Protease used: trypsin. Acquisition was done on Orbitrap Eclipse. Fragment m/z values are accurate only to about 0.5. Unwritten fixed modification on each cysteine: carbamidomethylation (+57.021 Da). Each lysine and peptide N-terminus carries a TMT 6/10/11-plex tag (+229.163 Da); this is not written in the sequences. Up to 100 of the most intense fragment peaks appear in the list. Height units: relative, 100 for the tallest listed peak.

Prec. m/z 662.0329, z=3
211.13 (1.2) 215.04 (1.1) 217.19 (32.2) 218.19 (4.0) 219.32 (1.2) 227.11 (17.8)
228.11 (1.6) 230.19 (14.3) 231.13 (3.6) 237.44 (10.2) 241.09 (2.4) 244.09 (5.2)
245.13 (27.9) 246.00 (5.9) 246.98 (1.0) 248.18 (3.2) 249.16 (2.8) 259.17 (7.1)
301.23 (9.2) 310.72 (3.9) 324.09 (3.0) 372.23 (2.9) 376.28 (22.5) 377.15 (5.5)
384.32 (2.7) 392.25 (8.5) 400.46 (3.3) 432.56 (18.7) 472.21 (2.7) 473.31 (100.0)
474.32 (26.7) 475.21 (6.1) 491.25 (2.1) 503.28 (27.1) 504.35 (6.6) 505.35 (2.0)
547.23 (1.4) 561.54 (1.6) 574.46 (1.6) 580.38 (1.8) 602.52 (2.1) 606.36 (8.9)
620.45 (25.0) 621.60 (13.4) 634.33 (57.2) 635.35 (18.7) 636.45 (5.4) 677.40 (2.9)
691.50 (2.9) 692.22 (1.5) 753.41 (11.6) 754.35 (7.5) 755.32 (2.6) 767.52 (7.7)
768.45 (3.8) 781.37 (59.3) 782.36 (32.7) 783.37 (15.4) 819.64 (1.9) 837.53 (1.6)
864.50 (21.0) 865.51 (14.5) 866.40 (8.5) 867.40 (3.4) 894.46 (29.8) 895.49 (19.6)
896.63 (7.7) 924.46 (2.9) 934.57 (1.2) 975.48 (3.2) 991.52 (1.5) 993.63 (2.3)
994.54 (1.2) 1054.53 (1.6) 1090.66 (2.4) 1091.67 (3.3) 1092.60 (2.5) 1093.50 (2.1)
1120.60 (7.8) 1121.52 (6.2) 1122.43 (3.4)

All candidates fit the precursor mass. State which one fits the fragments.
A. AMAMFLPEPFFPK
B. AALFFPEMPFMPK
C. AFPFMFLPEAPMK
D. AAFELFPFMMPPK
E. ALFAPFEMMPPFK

A. Match counts for b and y ions: 19 for A, 5 for B, 4 for C, 5 for D and 5 for E.

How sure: very high, 99%
Peak annotations:
237.44,y2++
301.23,b1
310.72,y3++
376.28,y1
377.15,y1 iso1
384.32,y4++
473.31,y2
474.32,y2 iso1
503.28,b3
504.35,b3 iso1
606.36,a4
620.45,y3
621.60,y3 iso1
634.33,b4
635.35,b4 iso1
753.41,a5
767.52,y4
768.45,y4 iso1
781.37,b5
782.36,b5 iso1
864.50,y5
865.51,y5 iso1
894.46,b6
895.49,b6 iso1
991.52,b7
993.63,y6
994.54,y6 iso1
1090.66,y7
1120.60,b8
1121.52,b8 iso1